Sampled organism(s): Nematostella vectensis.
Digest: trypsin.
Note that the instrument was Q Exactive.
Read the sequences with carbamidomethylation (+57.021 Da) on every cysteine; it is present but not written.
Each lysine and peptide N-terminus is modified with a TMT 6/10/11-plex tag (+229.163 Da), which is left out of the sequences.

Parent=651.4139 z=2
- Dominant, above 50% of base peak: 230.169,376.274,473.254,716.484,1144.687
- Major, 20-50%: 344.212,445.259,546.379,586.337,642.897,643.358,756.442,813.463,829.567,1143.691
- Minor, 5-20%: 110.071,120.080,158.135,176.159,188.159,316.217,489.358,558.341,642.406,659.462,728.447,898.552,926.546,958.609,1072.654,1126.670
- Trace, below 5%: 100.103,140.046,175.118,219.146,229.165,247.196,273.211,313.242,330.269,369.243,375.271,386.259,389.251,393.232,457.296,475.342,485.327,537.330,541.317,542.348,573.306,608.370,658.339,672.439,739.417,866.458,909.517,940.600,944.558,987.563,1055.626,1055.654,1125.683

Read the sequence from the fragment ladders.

Precursor m/z 651.4139, charge 2+, neutral mass 1300.813 Da.

y ladder as read from the C-terminus, with water plus a proton (19.018) as the base:
y1 376.274: +357.256 = K(+229.16)
y2 489.358: +113.084 = L/I
y3 546.379: +57.021 = G
y4 659.462: +113.083 = L/I
y5 716.484: +57.022 = G
y6 829.567: +113.083 = L/I
y7 958.609: +129.042 = E
MH+ exceeds the last y ion by 343.21, corresponding to N with the terminal +229.16

b series read N-terminus first; origin at a proton (1.007):
b1 344.212: +343.205 = N with the terminal +229.16
b2 473.254: +129.042 = E
b3 586.337: +113.083 = L/I
b4 643.358: +57.021 = G
b5 756.442: +113.084 = L/I
b6 813.463: +57.021 = G
b7 926.546: +113.083 = L/I
MH+ less water exceeds the last b ion by 357.26, corresponding to K(+229.16)

The matched peptide reads NEIGLGIK and has a calculated mass of 1300.812 Da. Note that the steps do not separate L from I.

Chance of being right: 99%
Labelled peaks:
y(1)+ 376.27
y(2)+ 489.36
y(3)+ 546.38
y(4)+ 659.46
y(5)+ 716.48
y(6)+ 829.57
y(7)+ 958.61
b(1)+ 344.21
b(2)+ 473.25
b(3)+ 586.34
b(4)+ 643.36
b(5)+ 756.44
b(6)+ 813.46
b(7)+ 926.55
y(7)-H2O+ 940.60
b(5)-NH3+ 739.42
b(7)-NH3+ 909.52
a(1)+ 316.22
a(2)+ 445.26
a(3)+ 558.34
a(5)+ 728.45
a(7)+ 898.55
precursor-H2O++ 642.41
precursor-NH3++ 642.90
intact tag 230.17